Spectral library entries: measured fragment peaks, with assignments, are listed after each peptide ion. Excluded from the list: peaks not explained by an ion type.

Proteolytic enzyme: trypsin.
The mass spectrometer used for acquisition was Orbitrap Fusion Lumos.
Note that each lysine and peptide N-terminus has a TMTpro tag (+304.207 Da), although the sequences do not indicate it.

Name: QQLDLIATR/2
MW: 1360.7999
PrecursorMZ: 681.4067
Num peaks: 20
175.119 20 y1
276.166 5 y2
305.214 14 cleaved tag
330.176 8 y3-NH3
347.203 9 y3
357.175 6 internal-QLD
405.276 4 a1
433.272 20 b1
561.331 16 b2
573.370 100 y5
672.401 7 parent-H2O²⁺
672.895 14 parent-NH3²⁺
688.398 10 y6
789.441 81 b4
801.478 4 y7
902.525 35 b5
912.507 4 y8-NH3
929.538 15 y8
1015.606 13 b6
1086.646 6 b7
Chance of being right: 99%

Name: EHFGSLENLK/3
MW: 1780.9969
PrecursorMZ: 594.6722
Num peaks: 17
286.161 22 b2²⁺
305.214 24 cleaved tag
359.695 7 b3²⁺
388.206 22 b4²⁺
422.716 44 b5-H2O²⁺
431.721 22 b5²⁺
434.256 26 b1
451.319 100 y1
479.258 8 b6-H2O²⁺
564.403 15 y2
571.315 38 b2
609.809 7 b8²⁺
661.419 7 y3-NH3
678.448 16 y3
718.387 5 b3
790.465 4 y4-NH3
862.444 6 b5
Chance of being right: 99%